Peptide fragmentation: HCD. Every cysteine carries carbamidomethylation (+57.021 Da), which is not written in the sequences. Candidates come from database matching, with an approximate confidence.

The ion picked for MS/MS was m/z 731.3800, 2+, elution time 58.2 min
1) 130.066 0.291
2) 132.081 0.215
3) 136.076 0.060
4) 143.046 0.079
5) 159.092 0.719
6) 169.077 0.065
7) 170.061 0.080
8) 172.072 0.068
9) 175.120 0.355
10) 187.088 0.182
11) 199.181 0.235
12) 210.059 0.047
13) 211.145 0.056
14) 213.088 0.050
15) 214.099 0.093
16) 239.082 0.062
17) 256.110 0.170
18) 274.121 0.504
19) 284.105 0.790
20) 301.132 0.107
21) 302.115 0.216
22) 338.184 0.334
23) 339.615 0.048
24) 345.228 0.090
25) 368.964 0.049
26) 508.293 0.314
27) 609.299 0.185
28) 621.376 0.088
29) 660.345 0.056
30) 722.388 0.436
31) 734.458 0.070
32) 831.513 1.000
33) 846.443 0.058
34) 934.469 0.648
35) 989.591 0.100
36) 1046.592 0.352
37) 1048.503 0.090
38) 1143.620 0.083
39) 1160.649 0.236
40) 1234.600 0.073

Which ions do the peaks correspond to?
{"y1 +R": 175.120, "y3 +AV": 345.228, "y4 +Y": 508.293, "y5 +L": 621.376, "y6 +L": 734.458, "y7 +P": 831.513, "y9 +GT": 989.591, "y11 +NG": 1160.649, "b2 +DW": 302.115, "y11-17": 1143.620, "b2-18": 284.105, "a2": 274.121, "int(NG)": 172.072, "int(PL)": 211.145, "int(WN)": 301.132, "immonium Y": 136.076, "immonium W": 159.092}

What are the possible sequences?
* DWNGGTPLLYAVR [99%]

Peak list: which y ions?
y1, y3, y4, y5, y6, y7, y9 and y11.